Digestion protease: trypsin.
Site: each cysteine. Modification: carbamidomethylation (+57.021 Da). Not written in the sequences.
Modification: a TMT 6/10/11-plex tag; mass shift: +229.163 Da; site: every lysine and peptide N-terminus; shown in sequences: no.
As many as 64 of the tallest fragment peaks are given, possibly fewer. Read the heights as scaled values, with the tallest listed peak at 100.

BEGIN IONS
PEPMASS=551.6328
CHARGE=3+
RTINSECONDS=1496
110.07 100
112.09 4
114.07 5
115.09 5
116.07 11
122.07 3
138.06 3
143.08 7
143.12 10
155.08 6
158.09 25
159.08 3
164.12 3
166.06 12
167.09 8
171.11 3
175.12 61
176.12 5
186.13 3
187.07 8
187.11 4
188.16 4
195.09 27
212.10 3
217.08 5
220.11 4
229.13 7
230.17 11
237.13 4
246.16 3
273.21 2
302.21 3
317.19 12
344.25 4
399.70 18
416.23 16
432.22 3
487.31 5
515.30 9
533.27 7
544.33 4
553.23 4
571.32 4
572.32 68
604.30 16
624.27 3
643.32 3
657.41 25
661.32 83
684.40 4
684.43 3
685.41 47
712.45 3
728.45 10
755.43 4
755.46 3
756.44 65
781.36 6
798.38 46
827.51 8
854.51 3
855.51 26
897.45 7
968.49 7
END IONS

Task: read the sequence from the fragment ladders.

The precursor ion at m/z 551.6328 carries charge 3+, so its neutral mass is 1651.877 Da.

y ions read from the C-terminal end; the starting point is water plus a proton (19.018):
y1 175.12: +156.10 = R
y2 246.16: +71.04 = A
y3 317.19: +71.03 = A
y4 432.22: +115.03 = D
y5 533.27: +101.05 = T
y6 604.30: +71.03 = A
y7 661.32: +57.02 = G
y8 798.38: +137.06 = H
y9 897.45: +99.07 = V
y10 968.49: +71.04 = A
Step from the final y ion to the whole peptide (MH+): 684.39 = unidentified residues

From a start of one proton (1.007), the b ions read from the N-terminal end:
b(n) 416.23: +415.22 = a gap (could be W, or A + D, or E + G, after taking off the terminal +229.16, in either order)
b(n) 515.30: +99.07 = V
b(n) 572.32: +57.02 = G
b(n) 685.41: +113.09 = L/I
b(n) 756.44: +71.03 = A
b(n) 855.51: +99.07 = V

Sequence with mass gaps: [415.22 Da]VGLAVHGATDAAR. L stands for leucine or isoleucine, which have the same mass.

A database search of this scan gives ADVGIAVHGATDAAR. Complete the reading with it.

Gap 415.22 -> [TMT6plex]-AD (415.227)
Calculated mass 1651.884 Da; observed 1651.877 Da.

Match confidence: 0.99
Fragment assignments:
- imm(H), 110.07
- imm(R-NH3), 112.09
- internal AA-CO, 115.09
- internal AA, 143.08
- internal GI-CO, 143.12
- y1-NH3, 158.09
- internal DA-CO, 159.08
- internal HG-CO, 167.09
- internal GI, 171.11
- y1, 175.12
- internal DA, 187.07
- internal HG, 195.09
- internal TD, 217.08
- y2-NH3, 229.13
- whole tag, 230.17
- internal VH, 237.13
- y2, 246.16
- a1, 273.21
- y3, 317.19
- y8++, 399.70
- b2, 416.23
- y4, 432.22
- a3, 487.31
- b3, 515.30
- y5, 533.27
- a4, 544.33
- b4, 572.32
- y6, 604.30
- y7-H2O, 643.32
- a5, 657.41
- y7, 661.32
- b5, 685.41
- a6, 728.45
- b6, 756.44
- y8-NH3, 781.36
- y8, 798.38
- a7, 827.51
- b7, 855.51
- y9, 897.45
- y10, 968.49